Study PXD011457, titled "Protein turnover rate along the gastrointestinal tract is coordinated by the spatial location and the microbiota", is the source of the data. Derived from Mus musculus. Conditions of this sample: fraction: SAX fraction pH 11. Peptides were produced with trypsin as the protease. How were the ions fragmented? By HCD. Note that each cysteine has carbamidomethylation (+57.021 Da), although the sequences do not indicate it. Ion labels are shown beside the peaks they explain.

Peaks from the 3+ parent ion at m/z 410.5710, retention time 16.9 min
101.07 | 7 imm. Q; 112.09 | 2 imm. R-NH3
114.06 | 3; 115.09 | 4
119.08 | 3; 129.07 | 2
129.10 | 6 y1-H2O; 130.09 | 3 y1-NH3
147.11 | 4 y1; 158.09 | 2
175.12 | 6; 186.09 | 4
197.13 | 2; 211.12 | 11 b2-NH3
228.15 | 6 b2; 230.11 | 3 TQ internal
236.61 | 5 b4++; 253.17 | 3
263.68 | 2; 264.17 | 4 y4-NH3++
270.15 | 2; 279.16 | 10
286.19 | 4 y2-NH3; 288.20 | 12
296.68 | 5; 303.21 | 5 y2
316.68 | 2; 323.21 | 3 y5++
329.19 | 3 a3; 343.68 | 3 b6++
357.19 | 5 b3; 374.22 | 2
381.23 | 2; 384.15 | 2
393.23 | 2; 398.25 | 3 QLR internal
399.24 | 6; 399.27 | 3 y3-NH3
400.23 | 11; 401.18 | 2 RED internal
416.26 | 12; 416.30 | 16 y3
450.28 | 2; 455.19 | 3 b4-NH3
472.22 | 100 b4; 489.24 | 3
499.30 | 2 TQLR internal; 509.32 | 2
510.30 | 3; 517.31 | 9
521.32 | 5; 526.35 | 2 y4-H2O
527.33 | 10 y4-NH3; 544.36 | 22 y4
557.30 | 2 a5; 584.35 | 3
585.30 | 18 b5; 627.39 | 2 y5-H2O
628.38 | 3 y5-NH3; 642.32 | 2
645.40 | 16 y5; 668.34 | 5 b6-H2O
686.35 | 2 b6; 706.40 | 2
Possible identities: {"AREDITQLRK": "very strong, 99%"}
PTMs: none; Elemental formula: C51H92N18O17; Mass error: +1.9 ppm; Bonds covered: 8 of 9; Protein: Caspase-8 (Casp8, O89110); Location: 249-258; Organism: Mus musculus; Precursor neutral mass: 1228.691 Da